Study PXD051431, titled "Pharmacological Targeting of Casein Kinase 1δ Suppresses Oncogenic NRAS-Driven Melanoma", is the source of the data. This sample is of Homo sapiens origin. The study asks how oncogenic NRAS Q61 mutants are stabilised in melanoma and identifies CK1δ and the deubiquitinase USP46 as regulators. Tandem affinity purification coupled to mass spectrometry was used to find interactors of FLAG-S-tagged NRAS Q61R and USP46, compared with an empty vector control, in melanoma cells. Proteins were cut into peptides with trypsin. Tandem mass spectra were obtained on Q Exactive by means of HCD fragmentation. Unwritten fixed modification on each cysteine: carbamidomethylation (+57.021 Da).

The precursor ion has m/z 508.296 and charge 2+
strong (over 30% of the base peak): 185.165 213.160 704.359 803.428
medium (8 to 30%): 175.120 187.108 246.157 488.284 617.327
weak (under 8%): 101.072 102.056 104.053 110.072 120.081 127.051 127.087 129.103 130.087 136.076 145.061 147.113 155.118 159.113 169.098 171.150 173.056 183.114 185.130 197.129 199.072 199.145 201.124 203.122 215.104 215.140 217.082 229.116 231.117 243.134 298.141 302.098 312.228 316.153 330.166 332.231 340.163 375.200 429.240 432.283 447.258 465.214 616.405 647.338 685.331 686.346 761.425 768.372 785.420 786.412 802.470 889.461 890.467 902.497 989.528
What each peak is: E immonium = 102.056 | int. VS-28 = 159.113 | int. VS-18 = 169.098 | int. VV-28 = 171.150 | y1 = 175.120 | a2 = 185.165 | int. VS = 187.108 | int. SE-18 = 199.072 | int. VV = 199.145 | b2 = 213.160 | int. EL-28 = 215.140 | int. SE = 217.082 | int. EL = 243.134 | y2 = 246.157 | int. VSE-18 = 298.141 | b3 = 312.228 | int. VSE = 316.153 | int. SEL = 330.166 | y3 = 375.200 | y4 = 488.284 | y5 = 617.327 | y6-18 = 686.346 | y6 = 704.359 | y7-18 = 785.420 | y7 = 803.428 | y8 = 902.497
Likeliest peptide: LVVSELEAR
Estimated confidence: very high
Mods: none; Monoisotopic mass: 1014.5710 Da; Matched intensity: 79%; Bond coverage: 8 of 8; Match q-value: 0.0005; Taxon: Homo sapiens; Cleavage: one end was not made by the enzyme; Order taken from the database: none